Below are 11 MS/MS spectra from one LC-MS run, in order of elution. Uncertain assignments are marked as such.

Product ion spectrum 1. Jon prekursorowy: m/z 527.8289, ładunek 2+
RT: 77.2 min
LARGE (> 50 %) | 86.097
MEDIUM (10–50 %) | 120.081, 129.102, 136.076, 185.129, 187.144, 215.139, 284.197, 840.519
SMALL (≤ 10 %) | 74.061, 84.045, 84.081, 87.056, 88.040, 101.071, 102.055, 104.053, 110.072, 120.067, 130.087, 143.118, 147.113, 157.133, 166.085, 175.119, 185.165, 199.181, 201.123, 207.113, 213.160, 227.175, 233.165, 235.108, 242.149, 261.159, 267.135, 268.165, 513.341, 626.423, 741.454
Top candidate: TLVDLPGLVK
Certainty: very high, 99%
Lower-ranked matches: none in contention
Monoisotopic mass: 1053.6434 Da
Precursor mass error: -0.1 ppm
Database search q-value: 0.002
Protein's organism: Giardia intestinalis
Neutral mass: 1053.643 Da
Assignments: 86.097 -> immonium L/I, 187.144 -> a2+, 215.139 -> b2+, 129.102 -> y1-H2O+, 840.519 -> y8+, 74.061 -> a1+, 513.341 -> y5+, 741.454 -> y7+, 147.113 -> y1+, 84.081 -> immonium K-NH3, 626.423 -> y6+, 213.160 -> int(LV), 185.165 -> int(LV-CO), 130.087 -> y1-NH3+, 268.165 -> int(LPG), 88.040 -> immonium D

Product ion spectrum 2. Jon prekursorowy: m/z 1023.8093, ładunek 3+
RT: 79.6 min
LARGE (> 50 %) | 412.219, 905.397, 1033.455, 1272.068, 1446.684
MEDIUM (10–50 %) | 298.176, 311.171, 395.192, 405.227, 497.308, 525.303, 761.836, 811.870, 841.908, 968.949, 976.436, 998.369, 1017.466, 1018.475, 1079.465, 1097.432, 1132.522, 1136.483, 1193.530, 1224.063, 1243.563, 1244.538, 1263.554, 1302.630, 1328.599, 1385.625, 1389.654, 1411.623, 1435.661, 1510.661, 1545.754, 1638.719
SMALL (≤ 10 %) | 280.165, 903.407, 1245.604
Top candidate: TPVNIGTLDDDDEHVGSGLVGAPAC(+57.02)GDVMR isolated at M+2
Certainty: very high, 99%
Lower-ranked matches: none in contention
Monoisotopic mass: 3066.4023 Da
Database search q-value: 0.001
Protein's organism: Giardia intestinalis
Neutral mass: 3068.406 Da (M+2 peak)
Assignments: 905.397 -> y8+, 1033.455 -> y10+, 1446.684 -> y15+, 412.219 -> b4+, 1272.068 -> y25++, 1132.522 -> y11+, 525.303 -> b5+, 298.176 -> b3+, 761.836 -> b14++, 311.171 -> int(PVN), 1545.754 -> y16+, 497.308 -> a5+, 1302.630 -> y13+, 405.227 -> y3+, 1328.599 -> y26++, 976.436 -> y9+, 1389.654 -> y14+, 1263.554 -> y25-NH3++, 395.192 -> b4-NH3+, 841.908 -> y17++, 1017.466 -> precursor-NH3+++, 1136.483 -> y22++, 280.165 -> b3-H2O+, 1245.604 -> y12+

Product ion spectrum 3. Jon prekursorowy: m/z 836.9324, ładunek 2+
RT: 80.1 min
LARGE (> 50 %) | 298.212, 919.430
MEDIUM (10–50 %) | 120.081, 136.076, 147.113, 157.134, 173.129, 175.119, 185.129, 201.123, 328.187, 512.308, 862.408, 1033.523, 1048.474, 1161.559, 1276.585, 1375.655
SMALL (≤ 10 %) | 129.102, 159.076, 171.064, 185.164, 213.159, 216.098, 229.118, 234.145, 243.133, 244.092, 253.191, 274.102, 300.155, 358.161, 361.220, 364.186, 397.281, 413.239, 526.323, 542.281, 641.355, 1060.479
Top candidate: AILVDLE(+57.02)PGTMDSVR
Certainty: very low, 30%
Lower-ranked matches: AILVDLEPGTMD(+57.02)SVR, very low, 30%; AILVDLEPGTM(+57.02)DSVR, very low, 15%; something unlisted, very low, 25%
Neutral mass: 1671.850 Da
Assignments for the first candidate: 298.212 -> b3+, 185.129 -> b2+, 862.408 -> y8+, 1276.585 -> y11+, 1048.474 -> y9+, 157.134 -> a2+, 328.187 -> int(LVD), 1161.559 -> y10+, 1375.655 -> y12+, 201.123 -> int(DL-CO), 512.308 -> b5+, 175.119 -> y1+, 185.164 -> int(LV-CO), 229.118 -> int(DL), 300.155 -> int(LE(+57.02)), 159.076 -> int(GT), 361.220 -> y3+, 397.281 -> b4+, 213.159 -> int(LV)

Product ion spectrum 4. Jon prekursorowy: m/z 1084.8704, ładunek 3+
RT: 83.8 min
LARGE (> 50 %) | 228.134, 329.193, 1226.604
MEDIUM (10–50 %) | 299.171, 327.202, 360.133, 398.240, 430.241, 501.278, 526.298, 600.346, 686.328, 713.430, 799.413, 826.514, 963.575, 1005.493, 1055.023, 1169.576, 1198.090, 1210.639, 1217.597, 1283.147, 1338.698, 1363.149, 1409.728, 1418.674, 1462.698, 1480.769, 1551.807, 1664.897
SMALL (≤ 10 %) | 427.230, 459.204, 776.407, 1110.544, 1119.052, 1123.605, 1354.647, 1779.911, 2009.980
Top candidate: VQVAQC(+57.02)IGGTQVDDDIAAAQSC(+57.02)HLIVATPGR isolated at M+2
Certainty: very high, 99%
Lower-ranked matches: none in contention
Monoisotopic mass: 3249.5870 Da
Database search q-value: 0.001
Protein's organism: Giardia intestinalis
Neutral mass: 3251.589 Da (M+2 peak)
Assignments: 228.134 -> b2+, 1226.604 -> y24++, 329.193 -> y3+, 327.202 -> b3+, 600.346 -> y6+, 501.278 -> y5+, 430.241 -> y4+, 1283.147 -> y25++, 1363.149 -> y26++, 1551.807 -> y15+, 1480.769 -> y14+, 398.240 -> b4+, 713.430 -> y7+, 1409.728 -> y13+, 299.171 -> int(QVA), 1198.090 -> y23++, 1210.639 -> y11+, 1418.674 -> y27-NH3++, 1462.698 -> y28++, 1338.698 -> y12+, 686.328 -> b6+, 799.413 -> b7+, 1055.023 -> y20++, 526.298 -> b5+, 1005.493 -> y19++, 826.514 -> y8+, 1217.597 -> y24-H2O++, 1169.576 -> y22++, 360.133 -> int(AQC(+57.02)), 1664.897 -> y16+, 963.575 -> y9+, 1119.052 -> y21++, 1110.544 -> y21-NH3++, 1354.647 -> y26-NH3++, 2009.980 -> y19+, 459.204 -> int(VAQC(+57.02)), 427.230 -> int(QVAQ), 1123.605 -> y10+, 1779.911 -> y17+, 776.407 -> y15++

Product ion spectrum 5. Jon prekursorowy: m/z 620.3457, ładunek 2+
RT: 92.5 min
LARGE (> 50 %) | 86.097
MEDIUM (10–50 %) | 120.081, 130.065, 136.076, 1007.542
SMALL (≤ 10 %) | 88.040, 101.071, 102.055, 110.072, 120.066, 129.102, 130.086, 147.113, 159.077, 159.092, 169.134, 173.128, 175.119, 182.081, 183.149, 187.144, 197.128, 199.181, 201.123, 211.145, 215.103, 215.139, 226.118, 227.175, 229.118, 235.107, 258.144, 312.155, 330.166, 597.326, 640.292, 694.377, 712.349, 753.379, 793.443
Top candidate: VPVPDVSVVDLT
Certainty: moderate, 80%
Lower-ranked matches: something unlisted, very low, 20%
Neutral mass: 1238.677 Da
Assignments: 86.097 -> immonium L/I, 1007.542 -> b10+, 120.066 -> y1+, 102.055 -> y1-H2O+, 197.128 -> b2+, 201.123 -> int(DL-CO), 793.443 -> b8+, 215.139 -> y2-H2O+, 229.118 -> int(DL), 169.134 -> a2+, 312.155 -> int(VPD), 215.103 -> int(DV), 88.040 -> immonium D, 694.377 -> b7+, 597.326 -> int(PDVSVV), 330.166 -> y3-H2O+

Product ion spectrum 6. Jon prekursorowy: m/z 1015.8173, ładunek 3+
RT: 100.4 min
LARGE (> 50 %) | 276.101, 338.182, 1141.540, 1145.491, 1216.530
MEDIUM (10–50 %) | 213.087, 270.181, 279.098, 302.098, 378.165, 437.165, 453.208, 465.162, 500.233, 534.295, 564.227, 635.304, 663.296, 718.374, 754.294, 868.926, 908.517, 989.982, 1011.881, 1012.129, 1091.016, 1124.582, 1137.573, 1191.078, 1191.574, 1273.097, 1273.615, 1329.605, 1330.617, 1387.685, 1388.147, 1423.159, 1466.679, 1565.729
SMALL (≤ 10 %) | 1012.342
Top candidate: VVADDYVTSDSGVGIVHIAPFFGEDDYR isolated at M+2
Certainty: very high, 99%
Lower-ranked matches: none in contention
Monoisotopic mass: 3042.4247 Da
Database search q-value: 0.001
Protein's organism: Giardia intestinalis
Neutral mass: 3044.430 Da (M+2 peak)
Assignments: 1145.491 -> y9+, 1216.530 -> y10+, 338.182 -> y2+, 1141.540 -> y21++, 1191.574 -> y22++ 13C, 1466.679 -> y12+, 1330.617 -> y11+ 13C, 1329.605 -> y11+, 1191.078 -> y22++, 1423.159 -> y26++, 378.165 -> int(DYV), 1091.016 -> y20++, 663.296 -> b6+, 989.982 -> y18++, 1565.729 -> y13+, 302.098 -> int(ADD), 500.233 -> b5+, 453.208 -> y3+, 635.304 -> a6+, 465.162 -> int(ADDY), 279.098 -> int(DY), 754.294 -> y6+, 270.181 -> b3+

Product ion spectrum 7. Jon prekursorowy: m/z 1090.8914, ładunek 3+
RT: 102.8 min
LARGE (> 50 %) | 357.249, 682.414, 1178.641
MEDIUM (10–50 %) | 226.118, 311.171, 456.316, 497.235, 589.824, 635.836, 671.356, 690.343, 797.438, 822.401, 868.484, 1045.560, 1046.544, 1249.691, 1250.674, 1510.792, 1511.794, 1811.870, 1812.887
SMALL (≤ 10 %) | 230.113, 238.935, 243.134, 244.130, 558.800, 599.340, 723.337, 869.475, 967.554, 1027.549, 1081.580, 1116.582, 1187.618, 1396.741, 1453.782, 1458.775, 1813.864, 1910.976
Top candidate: EILKDEFGLAATAVGDEGGFAPNVADPEVPLK isolated at M+1
Certainty: high, 95%
Lower-ranked matches: none in contention
Monoisotopic mass: 3268.6503 Da
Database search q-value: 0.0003
Protein's organism: Giardia intestinalis
Neutral mass: 3269.652 Da (M+1 peak)
Assignments: 1178.641 -> y11+, 682.414 -> y6+, 357.249 -> y3+, 1249.691 -> y12+, 868.484 -> y8+, 589.824 -> y11++, 497.235 -> int(PNVAD), 1812.887 -> y18+ 13C, 797.438 -> y7+, 1045.560 -> b9+, 1511.794 -> y15+ 13C, 671.356 -> b13-H2O++, 635.836 -> b12-H2O++, 1811.870 -> y18+, 456.316 -> y4+, 1510.792 -> y15+, 311.171 -> int(PNV), 1116.582 -> b10+, 1458.775 -> b14+, 1396.741 -> y13+, 558.800 -> b10++, 599.340 -> b5+, 243.134 -> b2+, 1453.782 -> y14+, 1081.580 -> y10+, 244.130 -> int(KD), 1187.618 -> b11+, 1027.549 -> b9-H2O+, 1910.976 -> y19+, 967.554 -> y9+

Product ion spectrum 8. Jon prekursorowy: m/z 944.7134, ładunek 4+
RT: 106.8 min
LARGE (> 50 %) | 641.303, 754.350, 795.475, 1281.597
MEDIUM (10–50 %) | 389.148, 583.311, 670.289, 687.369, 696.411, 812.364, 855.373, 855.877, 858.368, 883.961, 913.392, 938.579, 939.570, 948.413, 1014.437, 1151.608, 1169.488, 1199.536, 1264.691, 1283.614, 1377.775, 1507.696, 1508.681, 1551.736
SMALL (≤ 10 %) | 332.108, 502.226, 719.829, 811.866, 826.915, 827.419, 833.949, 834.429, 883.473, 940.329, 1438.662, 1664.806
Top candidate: IVRPTEVPDSGLLC(+57.02)DLLWSDPEPGITGWHENDR isolated at M+2
Certainty: high, 90%
Lower-ranked matches: none in contention
Monoisotopic mass: 3772.8155 Da
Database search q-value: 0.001
Protein's organism: Giardia intestinalis
Neutral mass: 3774.824 Da (M+2 peak)
Assignments: 754.350 -> y13++, 641.303 -> y11++, 1281.597 -> y11+, 795.475 -> b7+, 948.413 -> y16++, 855.877 -> y15++ 13C, 389.148 -> int(LC(+57.02)D), 1014.437 -> y8+, 670.289 -> y5+, 1507.696 -> y13+, 1377.775 -> b13+, 1264.691 -> b12+, 1151.608 -> b11+, 855.373 -> y15++, 812.364 -> y14++ 13C, 583.311 -> int(PDSGLL), 696.411 -> b6+, 913.392 -> y7+, 827.419 -> b15++ 13C, 883.473 -> b16++, 811.866 -> y14++, 826.915 -> b15++

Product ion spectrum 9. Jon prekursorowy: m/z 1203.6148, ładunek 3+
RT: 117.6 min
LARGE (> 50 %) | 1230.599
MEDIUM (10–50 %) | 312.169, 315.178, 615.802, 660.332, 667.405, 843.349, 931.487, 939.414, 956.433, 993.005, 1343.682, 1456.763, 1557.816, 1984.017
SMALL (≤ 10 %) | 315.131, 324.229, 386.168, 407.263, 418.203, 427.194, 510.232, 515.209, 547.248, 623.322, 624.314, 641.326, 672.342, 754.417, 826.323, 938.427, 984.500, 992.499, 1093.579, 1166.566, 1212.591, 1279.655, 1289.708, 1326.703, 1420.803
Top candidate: DQAAEDNVIPLITLEPSGNATILPSDGTILENER isolated at M+3
Certainty: high, 90%
Lower-ranked matches: none in contention
Monoisotopic mass: 3604.8108 Da
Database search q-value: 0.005
Protein's organism: Giardia intestinalis
Neutral mass: 3607.823 Da (M+3 peak)
Assignments: 1230.599 -> y11+, 1343.682 -> y12+, 843.349 -> b8+, 956.433 -> b9+, 931.487 -> y8+, 1984.017 -> y19+, 667.405 -> int(PLITLE), 993.005 -> y19++ 13C, 939.414 -> b9-NH3+, 1557.816 -> y14+, 660.332 -> y5+, 1456.763 -> y13+, 615.802 -> y11++, 826.323 -> b8-NH3+, 315.131 -> b3+, 992.499 -> y19++, 418.203 -> y3+, 1279.655 -> b12+, 672.342 -> y12++, 515.209 -> b5+, 938.427 -> b9-H2O+, 547.248 -> y4+, 386.168 -> b4+, 324.229 -> int(IPL), 1166.566 -> b11+, 427.194 -> int(PSGNA), 1212.591 -> y11-H2O+

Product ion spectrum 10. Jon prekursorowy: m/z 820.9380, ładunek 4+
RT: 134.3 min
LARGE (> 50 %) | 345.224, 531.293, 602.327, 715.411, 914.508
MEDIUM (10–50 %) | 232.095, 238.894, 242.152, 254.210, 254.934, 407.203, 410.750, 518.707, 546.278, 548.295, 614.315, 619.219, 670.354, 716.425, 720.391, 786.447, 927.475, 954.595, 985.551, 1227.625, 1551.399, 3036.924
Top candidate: LIQDQQAQIGMLVAQLGAAESQAQALAADGLR isolated at M+2
Certainty: low, 60%
Lower-ranked matches: something unlisted, low, 40%
Neutral mass: 3279.723 Da (M+2 peak)
Assignments: 602.327 -> y6+, 715.411 -> y7+, 531.293 -> y5+, 914.508 -> y9+, 345.224 -> y3+, 548.295 -> y11-H2O++, 985.551 -> y10+, 786.447 -> y8+, 242.152 -> int(IQ)

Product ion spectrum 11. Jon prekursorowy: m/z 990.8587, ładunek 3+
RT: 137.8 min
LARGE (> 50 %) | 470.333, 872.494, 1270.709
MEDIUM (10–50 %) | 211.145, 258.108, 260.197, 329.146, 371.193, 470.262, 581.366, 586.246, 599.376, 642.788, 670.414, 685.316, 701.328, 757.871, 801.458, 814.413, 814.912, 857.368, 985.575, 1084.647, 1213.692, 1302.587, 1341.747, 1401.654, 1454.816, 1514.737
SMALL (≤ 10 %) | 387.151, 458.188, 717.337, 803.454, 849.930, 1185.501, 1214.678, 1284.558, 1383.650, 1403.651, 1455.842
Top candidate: AQEEQVGDGTTSVVILAGEVIAMAEPLLK isolated at M+2
Certainty: very high, 99%
Lower-ranked matches: none in contention
Monoisotopic mass: 2967.5475 Da
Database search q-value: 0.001
Protein's organism: Giardia intestinalis
Neutral mass: 2969.554 Da (M+2 peak)
Assignments: 470.333 -> y4+, 1270.709 -> y12+, 872.494 -> y8+, 985.575 -> y9+, 801.458 -> y7+, 685.316 -> b6+, 670.414 -> y6+, 1341.747 -> y13+, 1401.654 -> b14+, 599.376 -> y5+, 1084.647 -> y10+, 1302.587 -> b13+, 586.246 -> b5+, 1514.737 -> b15+, 260.197 -> y2+, 581.366 -> y5-H2O+, 857.368 -> b8+, 329.146 -> b3+, 371.193 -> int(LAGE), 1454.816 -> y14+, 258.108 -> int(QE), 211.145 -> int(PL), 1213.692 -> y11+, 1284.558 -> b13-H2O+, 1383.650 -> b14-H2O+, 1185.501 -> b12-H2O+, 387.151 -> int(QEE), 458.188 -> b4+

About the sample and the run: The sample comes from Giardia lamblia ATCC 50803. Peptides were generated by digestion with trypsin. Data were collected with HCD fragmentation on Q Exactive Plus.